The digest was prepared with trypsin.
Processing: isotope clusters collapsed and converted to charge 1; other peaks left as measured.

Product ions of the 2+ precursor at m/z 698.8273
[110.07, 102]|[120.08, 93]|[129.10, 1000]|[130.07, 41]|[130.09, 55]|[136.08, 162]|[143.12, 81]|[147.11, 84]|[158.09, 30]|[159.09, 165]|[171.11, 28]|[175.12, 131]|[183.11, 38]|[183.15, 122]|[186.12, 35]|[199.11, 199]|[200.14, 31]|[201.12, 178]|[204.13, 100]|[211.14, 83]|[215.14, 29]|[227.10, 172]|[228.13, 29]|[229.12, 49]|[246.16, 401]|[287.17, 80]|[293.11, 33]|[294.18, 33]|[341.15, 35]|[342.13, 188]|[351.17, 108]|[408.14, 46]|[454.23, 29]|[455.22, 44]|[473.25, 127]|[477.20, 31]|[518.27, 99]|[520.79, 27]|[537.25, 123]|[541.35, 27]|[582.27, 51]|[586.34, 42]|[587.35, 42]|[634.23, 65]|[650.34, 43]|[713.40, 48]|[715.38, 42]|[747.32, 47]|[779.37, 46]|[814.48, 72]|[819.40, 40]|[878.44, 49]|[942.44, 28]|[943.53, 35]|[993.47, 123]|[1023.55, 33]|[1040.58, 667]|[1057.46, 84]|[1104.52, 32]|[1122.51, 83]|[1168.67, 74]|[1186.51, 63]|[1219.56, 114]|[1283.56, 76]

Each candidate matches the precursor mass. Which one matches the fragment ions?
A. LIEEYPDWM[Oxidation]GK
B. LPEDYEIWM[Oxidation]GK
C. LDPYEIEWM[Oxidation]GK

Choice B (LPEDYEIWM[Oxidation]GK).

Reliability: firm
Labelled peaks: y1-H2O 129.10 | y1-NH3 130.09 | immonium Y 136.08 | y1 147.11 | immonium W 159.09 | a2 183.15 | y2-H2O 186.12 | y2 204.13 | b2 211.14 | y3-CH4SO 287.17 | int. PED 342.13 | y3 351.17 | int. EDY 408.14 | b4 455.22 | y4-CH4SO 473.25 | y4 537.25 | y5-CH4SO 586.34 | int. PEDYE 634.23 | y5 650.34 | y6-CH4SO 715.38 | b6 747.32 | y6 779.37 | y7-CH4SO 878.44 | y7 942.44 | y8-CH4SO 993.47 | y8 1057.46 | y9-CH4SO 1122.51 | y9 1186.51 | y10-CH4SO 1219.56 | y10 1283.56